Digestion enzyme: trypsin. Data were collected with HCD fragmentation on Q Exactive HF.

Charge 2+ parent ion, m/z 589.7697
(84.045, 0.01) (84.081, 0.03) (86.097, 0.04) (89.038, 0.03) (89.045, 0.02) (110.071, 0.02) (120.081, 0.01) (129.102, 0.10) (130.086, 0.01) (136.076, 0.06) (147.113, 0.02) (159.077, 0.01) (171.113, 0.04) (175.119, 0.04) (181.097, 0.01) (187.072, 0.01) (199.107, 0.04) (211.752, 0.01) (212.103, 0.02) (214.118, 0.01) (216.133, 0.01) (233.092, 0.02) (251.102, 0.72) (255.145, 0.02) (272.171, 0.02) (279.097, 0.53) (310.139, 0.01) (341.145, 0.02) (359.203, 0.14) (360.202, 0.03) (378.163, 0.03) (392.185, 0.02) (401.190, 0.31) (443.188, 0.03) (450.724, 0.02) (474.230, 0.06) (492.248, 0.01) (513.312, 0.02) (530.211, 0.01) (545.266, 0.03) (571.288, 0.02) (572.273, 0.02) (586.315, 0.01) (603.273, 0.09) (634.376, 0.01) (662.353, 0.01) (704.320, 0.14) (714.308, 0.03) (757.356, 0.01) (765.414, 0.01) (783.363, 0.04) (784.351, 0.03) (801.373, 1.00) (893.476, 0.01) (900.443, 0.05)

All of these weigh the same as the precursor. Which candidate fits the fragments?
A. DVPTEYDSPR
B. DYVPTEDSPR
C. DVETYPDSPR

It is B, DYVPTEDSPR. Matched fragment ions of the b and y series: 4 for A, 12 for B and 5 for C.

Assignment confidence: confident
Assigned peaks:
175.12,y1 +R
272.17,y2 +P
359.20,y3 +S
474.23,y4 +D
603.27,y5 +E
704.32,y6 +T
801.37,y7 +P
401.19,y7++
900.44,y8 +V
450.72,y8++
279.10,b2 +DY
378.16,b3 +V
255.15,y2-NH3
783.36,y7-H2O
784.35,y7-NH3
392.19,y7-H2O++
251.10,a2
171.11,internal-PT-CO
181.10,internal-PT-H2O
199.11,internal-PT
530.21,internal-PTEDS
84.05,imm E-H2O
136.08,imm Y